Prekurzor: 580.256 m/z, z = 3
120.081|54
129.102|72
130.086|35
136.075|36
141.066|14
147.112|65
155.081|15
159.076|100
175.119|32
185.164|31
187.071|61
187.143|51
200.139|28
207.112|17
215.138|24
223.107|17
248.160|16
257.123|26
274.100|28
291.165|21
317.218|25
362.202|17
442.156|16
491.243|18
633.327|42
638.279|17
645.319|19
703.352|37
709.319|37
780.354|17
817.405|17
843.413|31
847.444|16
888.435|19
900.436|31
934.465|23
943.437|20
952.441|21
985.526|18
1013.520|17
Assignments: y(1) +K = 147.112 | y(3) +SG = 291.165 | y(4) +A = 362.202 | y(5) +E = 491.243 | y(6) +M[Oxidation] = 638.279 | y(7) +A = 709.319 | y(8) +A = 780.354 | y(10) +AT = 952.441 | b(2) +DA = 187.071 | b(3) +S = 274.100 | y(1)-18 = 129.102 | y(1)-17 = 130.086 | y(7)-64 = 645.319 | y(9)-64 = 817.405 | y(10)-64 = 888.435 | b(5)-18 = 442.156 | a(2) = 159.076 | int AAN = 257.123
Top candidate: DASDAANAAATAAM[Oxidation]EASGK
Estimated confidence: 99%
Mods: oxidation on M14 | Chemical formula: C67H111N21O31S | Explained intensity: 50% | Bonds covered: 10 of 18 | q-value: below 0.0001 | Precursor neutral mass: 1737.746 Da

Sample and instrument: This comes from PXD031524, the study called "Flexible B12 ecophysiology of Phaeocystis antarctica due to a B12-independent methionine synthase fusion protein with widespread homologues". The biological material was derived from Phaeocystis antarctica. Protease used: trypsin. The experiment used Q Exactive as its mass spectrometer.